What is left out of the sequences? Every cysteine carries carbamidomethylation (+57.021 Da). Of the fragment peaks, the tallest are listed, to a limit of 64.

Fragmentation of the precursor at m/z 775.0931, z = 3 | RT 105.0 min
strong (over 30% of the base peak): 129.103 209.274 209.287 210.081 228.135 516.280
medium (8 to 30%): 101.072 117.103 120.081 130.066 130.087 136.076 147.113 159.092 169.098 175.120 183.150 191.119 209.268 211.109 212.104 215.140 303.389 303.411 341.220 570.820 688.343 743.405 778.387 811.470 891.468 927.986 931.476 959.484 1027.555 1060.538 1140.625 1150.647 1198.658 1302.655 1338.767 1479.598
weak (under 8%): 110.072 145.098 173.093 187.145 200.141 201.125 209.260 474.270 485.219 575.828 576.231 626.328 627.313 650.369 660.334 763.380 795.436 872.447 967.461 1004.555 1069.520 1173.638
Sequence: VQILDKNPIEITSEVQPNSAK
Conf.: 0.99
Elemental formula: C101H171N27O35; Precursor error: +6.2 ppm; Bonds covered: 11 of 20; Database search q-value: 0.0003; Protein: Apolipophorins (apolpp, Q9V496); Stretches of unproven order: V1-Q2, L4-N7, P8-I9, V15-Q16, P17-A20
Peak identities: immonium Q = 101.072, y1-H2O = 129.103, y1-NH3 = 130.087, y1 = 147.113, a2 = 200.141, y2-NH3 = 201.125, b2-NH3 = 211.109, b2 = 228.135, b3 = 341.220, y5 = 516.280, b10²⁺ = 575.828, y6-H2O = 626.328, y6-NH3 = 627.313, y7 = 743.405, b7 = 811.470, y8 = 872.447, y9 = 959.484, y10 = 1060.538, b10 = 1150.647, y12 = 1302.655

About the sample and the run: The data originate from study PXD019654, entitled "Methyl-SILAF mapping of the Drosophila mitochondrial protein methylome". This one is from Drosophila melanogaster. Digested with trypsin. Fragmentation by HCD.